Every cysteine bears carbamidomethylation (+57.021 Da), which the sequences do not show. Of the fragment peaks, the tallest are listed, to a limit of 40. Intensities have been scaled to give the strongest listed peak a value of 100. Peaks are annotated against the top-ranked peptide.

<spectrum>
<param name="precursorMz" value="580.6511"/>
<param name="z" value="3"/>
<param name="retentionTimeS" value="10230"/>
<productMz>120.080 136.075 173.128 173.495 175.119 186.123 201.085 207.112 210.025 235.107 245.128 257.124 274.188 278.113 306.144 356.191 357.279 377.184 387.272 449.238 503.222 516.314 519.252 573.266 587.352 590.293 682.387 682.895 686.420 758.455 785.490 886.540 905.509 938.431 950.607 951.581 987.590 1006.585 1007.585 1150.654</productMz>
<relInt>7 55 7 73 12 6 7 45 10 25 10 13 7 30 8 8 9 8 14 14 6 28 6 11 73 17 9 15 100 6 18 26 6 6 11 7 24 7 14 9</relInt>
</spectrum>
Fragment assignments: 175.119 -> y1, 274.188 -> y2, 387.272 -> y3, 516.314 -> y4, 587.352 -> y5, 686.420 -> y6, 785.490 -> y7, 886.540 -> y8, 987.590 -> y9, 1150.654 -> y10, 682.387 -> y12++, 235.107 -> b2, 306.144 -> b3, 377.184 -> b4, 590.293 -> b6, 573.266 -> b6-NH3, 938.431 -> b9-NH3, 207.112 -> a2, 257.124 -> int AAN, 356.191 -> int AANV, 136.075 -> Imm-Y
Candidate: AYAANVYTTVVAELVR - 99%
Modifications: none
Mass error: +3.5 ppm
Explained intensity: 67%
Backbone bonds with an ion: 13 of 15
From protein: Epididymis-specific alpha-mannosidase (Man2b2, O54782)
Precursor neutral mass: 1738.931 Da

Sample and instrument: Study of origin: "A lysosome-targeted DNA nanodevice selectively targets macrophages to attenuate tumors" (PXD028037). Taxonomy: Mus musculus. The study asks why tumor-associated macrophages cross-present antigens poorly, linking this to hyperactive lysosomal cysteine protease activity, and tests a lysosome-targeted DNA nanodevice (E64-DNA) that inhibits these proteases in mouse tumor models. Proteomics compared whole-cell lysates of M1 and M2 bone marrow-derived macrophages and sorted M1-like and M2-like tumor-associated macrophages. Protein digestion was performed with trypsin. Mass spectrometer Orbitrap Fusion Lumos, fragmentation HCD.